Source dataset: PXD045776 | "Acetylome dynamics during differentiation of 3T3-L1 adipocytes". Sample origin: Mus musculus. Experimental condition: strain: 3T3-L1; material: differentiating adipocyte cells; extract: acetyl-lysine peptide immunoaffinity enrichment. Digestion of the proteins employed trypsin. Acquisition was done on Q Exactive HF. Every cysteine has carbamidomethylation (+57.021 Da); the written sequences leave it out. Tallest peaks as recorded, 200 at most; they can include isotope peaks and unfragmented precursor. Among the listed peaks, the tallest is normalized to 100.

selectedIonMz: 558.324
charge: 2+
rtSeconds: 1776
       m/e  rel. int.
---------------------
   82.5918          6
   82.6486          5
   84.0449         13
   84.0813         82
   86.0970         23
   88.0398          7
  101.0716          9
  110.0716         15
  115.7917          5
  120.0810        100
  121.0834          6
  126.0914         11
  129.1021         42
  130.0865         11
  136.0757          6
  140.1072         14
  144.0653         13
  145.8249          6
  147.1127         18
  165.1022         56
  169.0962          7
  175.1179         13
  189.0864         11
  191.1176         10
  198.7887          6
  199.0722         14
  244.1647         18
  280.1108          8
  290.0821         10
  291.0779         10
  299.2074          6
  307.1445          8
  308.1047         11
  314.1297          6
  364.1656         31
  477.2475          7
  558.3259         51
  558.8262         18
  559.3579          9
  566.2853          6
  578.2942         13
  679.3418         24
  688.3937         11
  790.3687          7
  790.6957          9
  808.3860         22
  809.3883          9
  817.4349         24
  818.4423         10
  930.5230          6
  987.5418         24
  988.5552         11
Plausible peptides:
  KGIEESLK(+56.03)R (40%)
  anything else (60%)
Peak identities:
84.04 → imm. E-H2O
84.08 → imm. K-NH3
86.10 → imm. L/I
169.10 → b2-NH3
175.12 → y1
299.21 → b3
688.39 → y5
817.43 → y6
818.44 → y6 M+1
930.52 → y7
987.54 → y8